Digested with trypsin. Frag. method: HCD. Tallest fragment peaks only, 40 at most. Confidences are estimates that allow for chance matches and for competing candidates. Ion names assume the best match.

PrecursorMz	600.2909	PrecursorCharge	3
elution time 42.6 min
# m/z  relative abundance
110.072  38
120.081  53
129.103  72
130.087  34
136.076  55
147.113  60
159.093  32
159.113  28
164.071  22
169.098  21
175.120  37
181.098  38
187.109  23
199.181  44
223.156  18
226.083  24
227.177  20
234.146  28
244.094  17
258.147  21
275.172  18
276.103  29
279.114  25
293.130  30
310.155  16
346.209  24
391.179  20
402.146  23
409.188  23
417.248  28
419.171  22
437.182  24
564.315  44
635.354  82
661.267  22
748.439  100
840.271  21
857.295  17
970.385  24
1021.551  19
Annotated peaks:
- y1, 147.113
- y2, 234.146
- b2, 187.109
- b3, 258.147
- y1-H2O, 129.103
- y1-NH3, 130.087
- b2-H2O, 169.098
- a2, 159.113
- W immonium, 159.093
Proposed sequence: VSAGLAENQSLSEAWSK with a sodium ion in place of a proton (+21.982 Da) (unlocalised) - 0.40
Measured neutral mass: 1797.851 Da